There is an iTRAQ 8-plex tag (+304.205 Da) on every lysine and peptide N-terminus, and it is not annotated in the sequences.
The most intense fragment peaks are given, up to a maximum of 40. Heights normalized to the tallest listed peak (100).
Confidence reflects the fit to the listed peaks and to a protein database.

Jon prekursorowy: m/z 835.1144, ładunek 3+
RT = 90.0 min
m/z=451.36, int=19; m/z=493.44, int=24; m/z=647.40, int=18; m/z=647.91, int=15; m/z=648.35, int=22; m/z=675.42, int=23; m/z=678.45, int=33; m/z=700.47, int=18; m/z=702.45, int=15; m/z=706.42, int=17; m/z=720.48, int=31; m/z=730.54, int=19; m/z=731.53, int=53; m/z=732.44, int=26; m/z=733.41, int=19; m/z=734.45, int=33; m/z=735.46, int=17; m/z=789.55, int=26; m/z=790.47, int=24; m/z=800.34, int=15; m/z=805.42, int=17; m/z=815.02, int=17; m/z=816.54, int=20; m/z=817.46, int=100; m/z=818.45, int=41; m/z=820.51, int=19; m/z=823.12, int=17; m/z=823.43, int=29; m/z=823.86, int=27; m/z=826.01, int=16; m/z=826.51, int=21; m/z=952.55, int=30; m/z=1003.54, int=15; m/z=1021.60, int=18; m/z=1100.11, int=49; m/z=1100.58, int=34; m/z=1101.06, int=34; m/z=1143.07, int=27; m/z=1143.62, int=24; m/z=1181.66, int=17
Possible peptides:
1) NLSSTLTLTSTQYNSHK, moderate
Measured neutral mass: 2502.321 Da
Labelled peaks: y1 = 451.36, y3 = 675.42, y4 = 789.55, y5 = 952.55, y7 = 1181.66, b4 = 706.42, b7 = 1021.60, b7-18 = 1003.54

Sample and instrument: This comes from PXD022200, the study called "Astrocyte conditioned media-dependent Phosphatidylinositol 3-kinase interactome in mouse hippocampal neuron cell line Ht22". Organism(s): Mus musculus. Recorded for this sample: strain: Ht22; material: cells; extract: PI3K p85 immunoprecipitate; mixed channels: astrocyte conditioned media x3, cell-free media x3, blocking-peptide negative control. Protease: trypsin. For these measurements the instrument was Orbitrap Fusion and fragmentation was done by CID. Fragment masses are of low resolution, good to about 0.5 m/z.